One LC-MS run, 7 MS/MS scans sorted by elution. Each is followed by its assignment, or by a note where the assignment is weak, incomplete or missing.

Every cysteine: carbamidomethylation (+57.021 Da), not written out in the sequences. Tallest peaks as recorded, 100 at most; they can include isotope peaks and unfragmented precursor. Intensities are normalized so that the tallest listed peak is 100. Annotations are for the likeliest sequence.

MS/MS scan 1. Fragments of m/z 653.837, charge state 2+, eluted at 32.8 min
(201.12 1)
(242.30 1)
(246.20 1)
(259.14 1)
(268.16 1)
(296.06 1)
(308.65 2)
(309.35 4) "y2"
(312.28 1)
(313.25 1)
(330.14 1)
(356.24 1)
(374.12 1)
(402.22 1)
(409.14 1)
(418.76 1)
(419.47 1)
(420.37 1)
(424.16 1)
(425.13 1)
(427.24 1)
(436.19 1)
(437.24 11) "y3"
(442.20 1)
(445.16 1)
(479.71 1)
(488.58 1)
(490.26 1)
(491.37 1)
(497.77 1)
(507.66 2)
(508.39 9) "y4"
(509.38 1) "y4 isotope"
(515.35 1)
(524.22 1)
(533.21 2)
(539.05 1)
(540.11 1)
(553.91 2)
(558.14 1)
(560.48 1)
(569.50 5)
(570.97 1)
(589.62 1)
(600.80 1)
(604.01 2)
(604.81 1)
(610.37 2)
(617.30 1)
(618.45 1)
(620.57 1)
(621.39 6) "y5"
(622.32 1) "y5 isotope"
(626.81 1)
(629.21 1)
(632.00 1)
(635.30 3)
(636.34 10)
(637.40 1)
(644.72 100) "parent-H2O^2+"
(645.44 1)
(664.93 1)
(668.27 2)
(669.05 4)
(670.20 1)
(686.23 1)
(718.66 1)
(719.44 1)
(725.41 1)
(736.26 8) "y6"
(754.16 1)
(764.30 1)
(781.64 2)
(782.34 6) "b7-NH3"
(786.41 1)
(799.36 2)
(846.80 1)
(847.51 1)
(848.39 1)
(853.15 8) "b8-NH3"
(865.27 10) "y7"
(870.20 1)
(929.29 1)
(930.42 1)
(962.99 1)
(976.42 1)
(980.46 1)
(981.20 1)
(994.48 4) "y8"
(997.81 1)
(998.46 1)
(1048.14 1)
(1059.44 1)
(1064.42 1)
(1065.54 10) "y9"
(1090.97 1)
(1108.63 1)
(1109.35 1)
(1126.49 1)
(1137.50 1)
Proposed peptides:
#1 QLAEEDLAQQR(+6.02) [99%]
Calculated monoisotopic mass: 1305.6620 Da | Matched intensity: 67% | Species: Mus musculus | Neutral mass: 1305.659 Da

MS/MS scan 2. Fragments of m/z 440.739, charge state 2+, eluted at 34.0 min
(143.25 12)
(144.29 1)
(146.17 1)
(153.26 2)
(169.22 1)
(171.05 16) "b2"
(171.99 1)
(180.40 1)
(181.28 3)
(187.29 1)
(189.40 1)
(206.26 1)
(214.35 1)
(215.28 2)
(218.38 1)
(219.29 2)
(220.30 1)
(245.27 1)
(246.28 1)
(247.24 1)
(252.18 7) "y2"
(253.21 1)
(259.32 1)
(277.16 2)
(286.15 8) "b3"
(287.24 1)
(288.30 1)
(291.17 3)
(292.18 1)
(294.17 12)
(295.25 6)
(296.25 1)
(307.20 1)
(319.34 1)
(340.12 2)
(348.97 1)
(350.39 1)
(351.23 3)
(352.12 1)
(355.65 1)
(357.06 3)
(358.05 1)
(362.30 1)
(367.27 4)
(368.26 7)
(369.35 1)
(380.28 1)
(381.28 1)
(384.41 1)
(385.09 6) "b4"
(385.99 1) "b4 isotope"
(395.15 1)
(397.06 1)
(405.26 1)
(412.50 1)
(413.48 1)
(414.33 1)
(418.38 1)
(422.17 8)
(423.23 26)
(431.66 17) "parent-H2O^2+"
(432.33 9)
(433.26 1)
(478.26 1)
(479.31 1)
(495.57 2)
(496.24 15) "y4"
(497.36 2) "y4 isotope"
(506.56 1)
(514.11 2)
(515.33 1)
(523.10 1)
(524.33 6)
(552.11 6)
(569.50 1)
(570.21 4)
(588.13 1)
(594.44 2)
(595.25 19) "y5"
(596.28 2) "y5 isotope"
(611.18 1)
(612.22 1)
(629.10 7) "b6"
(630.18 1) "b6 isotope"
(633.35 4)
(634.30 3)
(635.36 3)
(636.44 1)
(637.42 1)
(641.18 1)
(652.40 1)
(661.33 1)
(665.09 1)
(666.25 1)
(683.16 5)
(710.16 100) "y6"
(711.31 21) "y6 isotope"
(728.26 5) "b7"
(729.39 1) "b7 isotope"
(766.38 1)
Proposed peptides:
#1 GLDVEDVK(+6.02) [99%]
Calculated monoisotopic mass: 879.4645 Da | Matched intensity: 56% | Neutral mass: 879.463 Da

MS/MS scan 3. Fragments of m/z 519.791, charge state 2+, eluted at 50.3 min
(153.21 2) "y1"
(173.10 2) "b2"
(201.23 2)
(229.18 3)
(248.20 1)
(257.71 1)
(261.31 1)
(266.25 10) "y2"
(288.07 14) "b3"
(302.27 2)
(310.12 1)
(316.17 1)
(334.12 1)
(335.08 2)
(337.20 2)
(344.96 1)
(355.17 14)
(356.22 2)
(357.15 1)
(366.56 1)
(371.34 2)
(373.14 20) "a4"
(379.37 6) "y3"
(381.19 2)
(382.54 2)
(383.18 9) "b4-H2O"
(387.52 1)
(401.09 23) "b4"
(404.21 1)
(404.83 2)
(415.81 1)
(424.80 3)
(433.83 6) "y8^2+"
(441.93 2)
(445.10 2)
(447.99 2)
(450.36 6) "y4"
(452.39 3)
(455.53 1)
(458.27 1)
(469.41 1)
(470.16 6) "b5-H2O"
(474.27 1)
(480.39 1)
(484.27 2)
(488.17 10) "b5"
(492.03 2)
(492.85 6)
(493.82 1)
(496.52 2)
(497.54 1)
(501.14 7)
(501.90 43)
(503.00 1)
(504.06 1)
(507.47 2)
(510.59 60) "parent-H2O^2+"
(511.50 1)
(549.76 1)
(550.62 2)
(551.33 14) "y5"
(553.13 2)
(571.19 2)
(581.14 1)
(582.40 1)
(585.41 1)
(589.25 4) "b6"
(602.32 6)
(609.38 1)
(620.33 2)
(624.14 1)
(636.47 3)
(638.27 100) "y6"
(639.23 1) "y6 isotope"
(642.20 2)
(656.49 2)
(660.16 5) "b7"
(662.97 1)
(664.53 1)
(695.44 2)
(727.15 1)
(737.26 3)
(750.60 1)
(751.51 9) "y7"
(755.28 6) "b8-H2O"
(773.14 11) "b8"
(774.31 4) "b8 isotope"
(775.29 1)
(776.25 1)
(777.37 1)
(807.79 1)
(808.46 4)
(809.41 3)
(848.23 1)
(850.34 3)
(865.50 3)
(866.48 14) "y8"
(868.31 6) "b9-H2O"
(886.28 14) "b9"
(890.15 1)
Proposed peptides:
#1 GDDLSTAILK(+6.02) [99%]
Calculated monoisotopic mass: 1037.5700 Da | Matched intensity: 66% | Species: Mus musculus | Neutral mass: 1037.567 Da

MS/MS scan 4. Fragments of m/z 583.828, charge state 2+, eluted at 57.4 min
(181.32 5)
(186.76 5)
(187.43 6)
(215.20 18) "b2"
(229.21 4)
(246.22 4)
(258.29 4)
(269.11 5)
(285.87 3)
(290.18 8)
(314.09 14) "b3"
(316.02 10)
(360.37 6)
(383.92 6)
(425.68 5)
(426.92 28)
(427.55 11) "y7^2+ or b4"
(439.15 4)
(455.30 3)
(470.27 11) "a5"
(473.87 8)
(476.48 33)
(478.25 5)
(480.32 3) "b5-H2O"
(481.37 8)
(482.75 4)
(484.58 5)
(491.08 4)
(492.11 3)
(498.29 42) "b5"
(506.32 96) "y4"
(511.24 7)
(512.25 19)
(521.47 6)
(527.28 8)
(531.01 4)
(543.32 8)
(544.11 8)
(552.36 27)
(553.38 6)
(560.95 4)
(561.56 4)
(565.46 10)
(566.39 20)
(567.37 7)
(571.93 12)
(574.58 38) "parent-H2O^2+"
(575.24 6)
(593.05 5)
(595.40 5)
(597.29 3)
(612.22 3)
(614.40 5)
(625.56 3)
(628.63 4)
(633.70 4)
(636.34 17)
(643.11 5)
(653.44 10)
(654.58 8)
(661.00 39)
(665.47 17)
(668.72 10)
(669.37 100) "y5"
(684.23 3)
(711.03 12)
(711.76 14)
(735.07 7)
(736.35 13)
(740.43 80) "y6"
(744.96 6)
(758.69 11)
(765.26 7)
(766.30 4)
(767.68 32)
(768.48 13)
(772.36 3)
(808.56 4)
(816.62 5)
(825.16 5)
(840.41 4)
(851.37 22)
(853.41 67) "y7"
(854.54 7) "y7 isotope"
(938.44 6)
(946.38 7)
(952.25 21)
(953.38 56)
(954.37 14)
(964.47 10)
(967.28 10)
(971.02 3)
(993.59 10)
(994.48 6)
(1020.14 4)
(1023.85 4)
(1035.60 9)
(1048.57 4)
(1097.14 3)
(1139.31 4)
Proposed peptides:
#1 DVVLAYPEVR(+6.02) [99%]
Calculated monoisotopic mass: 1165.6439 Da | Matched intensity: 37% | Species: Mus musculus | Neutral mass: 1165.641 Da

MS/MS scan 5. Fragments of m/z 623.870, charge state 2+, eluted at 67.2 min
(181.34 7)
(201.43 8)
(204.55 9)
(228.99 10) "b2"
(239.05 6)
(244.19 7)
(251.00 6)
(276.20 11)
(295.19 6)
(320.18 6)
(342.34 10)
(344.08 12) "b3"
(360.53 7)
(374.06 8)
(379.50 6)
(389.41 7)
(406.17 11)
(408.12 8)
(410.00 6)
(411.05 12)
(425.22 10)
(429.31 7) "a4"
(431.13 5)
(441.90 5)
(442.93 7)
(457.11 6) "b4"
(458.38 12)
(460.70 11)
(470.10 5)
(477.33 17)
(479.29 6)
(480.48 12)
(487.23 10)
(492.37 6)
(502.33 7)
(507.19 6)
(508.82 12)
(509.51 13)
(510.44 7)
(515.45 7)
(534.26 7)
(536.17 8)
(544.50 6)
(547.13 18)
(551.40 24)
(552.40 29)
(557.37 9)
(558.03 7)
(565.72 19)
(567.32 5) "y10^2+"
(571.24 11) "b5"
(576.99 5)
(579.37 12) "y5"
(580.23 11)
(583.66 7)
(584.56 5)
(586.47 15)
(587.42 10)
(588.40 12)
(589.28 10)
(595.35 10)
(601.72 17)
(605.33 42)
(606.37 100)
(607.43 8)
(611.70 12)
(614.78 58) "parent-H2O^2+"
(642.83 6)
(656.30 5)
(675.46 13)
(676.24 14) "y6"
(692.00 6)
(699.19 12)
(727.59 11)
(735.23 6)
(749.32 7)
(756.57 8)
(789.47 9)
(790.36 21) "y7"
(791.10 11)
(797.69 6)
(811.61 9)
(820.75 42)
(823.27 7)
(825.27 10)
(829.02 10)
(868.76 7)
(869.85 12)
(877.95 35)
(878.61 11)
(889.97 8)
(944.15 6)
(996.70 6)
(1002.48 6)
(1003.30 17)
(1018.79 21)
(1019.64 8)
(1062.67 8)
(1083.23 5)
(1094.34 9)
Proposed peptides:
#1 LDDINPTVLIK(+6.02) [75%]
Neutral mass: 1245.725 Da

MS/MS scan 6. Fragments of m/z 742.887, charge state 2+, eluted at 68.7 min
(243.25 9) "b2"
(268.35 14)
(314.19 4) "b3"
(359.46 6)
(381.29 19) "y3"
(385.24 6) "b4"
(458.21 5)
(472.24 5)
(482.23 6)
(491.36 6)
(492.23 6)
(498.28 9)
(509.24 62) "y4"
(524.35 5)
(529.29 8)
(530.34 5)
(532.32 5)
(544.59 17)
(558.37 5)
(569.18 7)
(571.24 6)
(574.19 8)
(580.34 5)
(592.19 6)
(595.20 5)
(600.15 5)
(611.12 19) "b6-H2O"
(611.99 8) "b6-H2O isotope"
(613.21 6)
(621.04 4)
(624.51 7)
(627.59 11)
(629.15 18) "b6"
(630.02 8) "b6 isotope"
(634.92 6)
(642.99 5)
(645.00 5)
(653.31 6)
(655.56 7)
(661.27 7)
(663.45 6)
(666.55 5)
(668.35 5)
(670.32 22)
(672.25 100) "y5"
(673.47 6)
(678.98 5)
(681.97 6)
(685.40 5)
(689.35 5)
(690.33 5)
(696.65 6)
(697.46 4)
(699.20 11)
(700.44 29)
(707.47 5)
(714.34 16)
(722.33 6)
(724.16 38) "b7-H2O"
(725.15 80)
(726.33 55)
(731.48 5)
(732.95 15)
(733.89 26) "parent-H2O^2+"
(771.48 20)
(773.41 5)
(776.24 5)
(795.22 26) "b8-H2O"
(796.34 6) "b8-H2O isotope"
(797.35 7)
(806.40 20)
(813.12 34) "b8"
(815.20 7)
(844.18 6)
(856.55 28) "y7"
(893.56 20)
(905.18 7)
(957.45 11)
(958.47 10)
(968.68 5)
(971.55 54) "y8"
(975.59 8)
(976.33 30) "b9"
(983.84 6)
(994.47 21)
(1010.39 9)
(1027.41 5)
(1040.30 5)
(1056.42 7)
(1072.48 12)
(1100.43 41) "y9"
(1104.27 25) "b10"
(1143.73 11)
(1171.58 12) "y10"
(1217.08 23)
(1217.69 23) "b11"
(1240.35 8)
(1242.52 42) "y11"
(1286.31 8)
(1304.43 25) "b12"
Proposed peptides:
#1 LEAAEDIAYQLSR(+6.02) [99%]
Calculated monoisotopic mass: 1483.7614 Da | Matched intensity: 47% | Neutral mass: 1483.759 Da

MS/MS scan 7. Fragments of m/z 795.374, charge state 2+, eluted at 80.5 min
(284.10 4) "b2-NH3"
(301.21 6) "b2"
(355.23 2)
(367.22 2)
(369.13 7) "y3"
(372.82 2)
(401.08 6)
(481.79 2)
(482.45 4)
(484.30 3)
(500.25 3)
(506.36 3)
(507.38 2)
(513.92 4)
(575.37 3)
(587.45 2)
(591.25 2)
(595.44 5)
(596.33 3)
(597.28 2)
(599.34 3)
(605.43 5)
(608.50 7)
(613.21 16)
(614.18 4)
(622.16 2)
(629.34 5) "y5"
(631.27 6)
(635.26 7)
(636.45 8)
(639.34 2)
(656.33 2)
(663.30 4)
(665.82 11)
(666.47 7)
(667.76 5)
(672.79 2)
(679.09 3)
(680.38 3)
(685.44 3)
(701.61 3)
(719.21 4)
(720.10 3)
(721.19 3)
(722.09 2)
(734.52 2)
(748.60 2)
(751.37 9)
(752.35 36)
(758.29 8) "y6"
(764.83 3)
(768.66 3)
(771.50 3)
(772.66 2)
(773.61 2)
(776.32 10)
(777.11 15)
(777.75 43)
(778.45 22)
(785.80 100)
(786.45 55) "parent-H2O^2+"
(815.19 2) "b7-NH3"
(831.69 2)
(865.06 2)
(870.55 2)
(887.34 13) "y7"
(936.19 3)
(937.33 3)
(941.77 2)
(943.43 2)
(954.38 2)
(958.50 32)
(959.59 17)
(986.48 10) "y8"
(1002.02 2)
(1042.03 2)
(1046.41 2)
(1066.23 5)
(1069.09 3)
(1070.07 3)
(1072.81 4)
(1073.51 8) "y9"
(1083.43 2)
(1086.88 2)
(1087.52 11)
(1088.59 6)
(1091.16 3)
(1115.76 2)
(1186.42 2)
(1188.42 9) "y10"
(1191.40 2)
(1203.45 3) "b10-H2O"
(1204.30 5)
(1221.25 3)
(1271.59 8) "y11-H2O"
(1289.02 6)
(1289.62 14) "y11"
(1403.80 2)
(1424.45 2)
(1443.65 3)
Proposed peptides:
#1 WNTDSVEEFLSEK(+6.02) [99%]
Calculated monoisotopic mass: 1588.7352 Da | Matched intensity: 21% | Species: Mus musculus | Neutral mass: 1588.733 Da

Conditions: The analysed material came from Mus musculus. The study asks which proteins are induced by TGFβ in the mouse pituitary cell line TtT/GF, which has folliculostellate and pericyte-like properties. SILAC was used: vehicle-treated cells in light medium were mixed with heavy-labelled cells treated with TGFβ or with the TGFβ receptor I inhibitor SB431542, in three experiments, with fractionated samples measured twice. Sample conditions: strain: TtT/GF; material: cultured cells; silac mix: vehicle (light) and TGFβ (heavy); fraction: fraction 2. Digestion enzyme: trypsin. Source instrument: LTQ Orbitrap. Low-resolution MS/MS; allow 0.5 m/z on fragment masses.